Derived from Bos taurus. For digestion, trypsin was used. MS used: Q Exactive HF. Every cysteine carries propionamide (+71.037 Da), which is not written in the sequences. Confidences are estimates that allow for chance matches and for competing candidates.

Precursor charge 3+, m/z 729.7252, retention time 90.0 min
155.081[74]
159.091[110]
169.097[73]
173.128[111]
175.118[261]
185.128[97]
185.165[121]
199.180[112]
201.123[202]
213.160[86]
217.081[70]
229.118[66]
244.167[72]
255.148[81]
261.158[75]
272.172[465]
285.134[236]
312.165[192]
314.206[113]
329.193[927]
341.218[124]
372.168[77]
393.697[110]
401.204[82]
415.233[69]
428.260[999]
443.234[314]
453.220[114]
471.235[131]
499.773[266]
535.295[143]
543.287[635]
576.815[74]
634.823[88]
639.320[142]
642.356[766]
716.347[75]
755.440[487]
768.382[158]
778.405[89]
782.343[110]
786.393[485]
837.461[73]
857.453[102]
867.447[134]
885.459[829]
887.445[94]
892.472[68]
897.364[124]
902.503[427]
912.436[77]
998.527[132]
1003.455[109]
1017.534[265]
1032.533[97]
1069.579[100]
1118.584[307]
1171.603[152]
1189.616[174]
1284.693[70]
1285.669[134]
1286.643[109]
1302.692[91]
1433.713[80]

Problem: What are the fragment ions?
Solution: int. PG 155.081; int. PA 169.097; y1 175.118; int. LA 185.128; int. VL-CO 185.165; int. VL 213.160; int. TD 217.081; int. FL 261.158; b2 285.134; y3-NH3 312.165; y3 329.193; b3 372.168; b7 2+ 393.697; int. LATD 401.204; int. VPAF 415.233; y4 428.260; b8 2+ 443.234; b4-H2O 453.220; b4 471.235; b9 2+ 499.773; b10 2+ 535.295; y5 543.287; b11-H2O 2+ 576.815; b6 639.320; y6 642.356; y7 755.440; b7-H2O 768.382; b7 786.393; b8-H2O 867.447; b8 885.459; y8 902.503; y9 1017.534; b10 1069.579; y10 1118.584; y11-H2O 1171.603; y11 1189.616; y12-H2O 1284.693; b12 1285.669; y12 1302.692

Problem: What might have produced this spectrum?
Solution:
- FHSVPAFVLATDFLVDVPGR (confidence 0.99)

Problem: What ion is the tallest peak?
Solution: m/z 428.260: y4, the last 4 residues (VPGR), charge 1+.

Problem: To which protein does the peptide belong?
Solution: Trans-L-3-hydroxyproline dehydratase (L3HYPDH, Q3SX04), residues 159 to 178.